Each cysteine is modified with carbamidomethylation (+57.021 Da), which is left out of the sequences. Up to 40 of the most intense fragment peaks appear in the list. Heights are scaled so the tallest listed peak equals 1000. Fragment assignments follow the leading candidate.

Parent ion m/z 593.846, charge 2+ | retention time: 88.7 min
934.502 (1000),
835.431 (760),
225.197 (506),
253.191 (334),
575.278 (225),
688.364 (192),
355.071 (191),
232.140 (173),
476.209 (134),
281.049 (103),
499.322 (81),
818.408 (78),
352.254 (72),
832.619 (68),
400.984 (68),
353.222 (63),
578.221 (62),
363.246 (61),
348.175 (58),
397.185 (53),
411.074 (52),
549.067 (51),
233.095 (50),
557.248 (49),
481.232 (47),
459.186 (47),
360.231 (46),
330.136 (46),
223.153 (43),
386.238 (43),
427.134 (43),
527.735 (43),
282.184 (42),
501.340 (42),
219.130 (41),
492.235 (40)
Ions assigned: {"934.50": "y8", "835.43": "y7", "225.20": "a2", "253.19": "b2", "575.28": "y5", "688.36": "y6", "232.14": "y2", "476.21": "y4", "499.32": "b4", "818.41": "y7-NH3", "352.25": "b3", "459.19": "y4-NH3", "330.14": "y3-NH3"}
Candidates:
* [Delta:H(2)C(2)]-ILVFIVEDGR 80%

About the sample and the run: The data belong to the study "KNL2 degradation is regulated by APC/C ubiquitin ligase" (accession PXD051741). The sample was prepared from Arabidopsis thaliana. Experimental condition: extract: IgG bead affinity purification, in-gel tryptic digest. Enzyme: trypsin. Run on maXis.